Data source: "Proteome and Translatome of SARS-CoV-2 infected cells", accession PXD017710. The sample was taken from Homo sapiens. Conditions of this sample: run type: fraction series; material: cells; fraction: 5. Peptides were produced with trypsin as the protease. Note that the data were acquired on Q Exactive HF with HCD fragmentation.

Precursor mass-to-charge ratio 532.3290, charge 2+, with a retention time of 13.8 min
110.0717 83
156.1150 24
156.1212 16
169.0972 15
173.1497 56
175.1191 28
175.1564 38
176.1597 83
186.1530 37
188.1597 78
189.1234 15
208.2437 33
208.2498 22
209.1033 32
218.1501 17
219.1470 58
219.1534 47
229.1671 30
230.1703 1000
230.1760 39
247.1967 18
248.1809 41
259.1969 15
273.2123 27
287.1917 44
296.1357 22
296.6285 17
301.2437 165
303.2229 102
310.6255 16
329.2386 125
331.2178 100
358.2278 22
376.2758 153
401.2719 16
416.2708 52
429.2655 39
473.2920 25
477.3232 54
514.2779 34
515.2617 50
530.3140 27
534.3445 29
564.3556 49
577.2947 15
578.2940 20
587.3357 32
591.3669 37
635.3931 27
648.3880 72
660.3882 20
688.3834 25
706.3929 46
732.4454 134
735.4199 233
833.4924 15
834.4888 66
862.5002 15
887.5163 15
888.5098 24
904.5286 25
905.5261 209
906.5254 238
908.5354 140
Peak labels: 230.17 [whole tag], 735.42 [y6+], 301.24 [a1+], 376.28 [y1+], 329.24 [b1+], 648.39 [y5+], 477.32 [y2+], 416.27 [b2+], 591.37 [y4+], 587.34 [b5+], 534.34 [y3+], 530.31 [b4+], 688.38 [b6+], 473.29 [b3+], 660.39 [a6+]
Peptide candidates:
- (tmt)-VSGGGTK(tmt), 0.99
Modifications: a TMT 6/10/11-plex tag on the N-terminus and a TMT 6/10/11-plex tag on K7
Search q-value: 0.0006
Protein: Unconventional myosin-Ie (MYO1E, Q12965)
Protein positions: 132-138
Organism: Homo sapiens
Order not shown by the fragments: none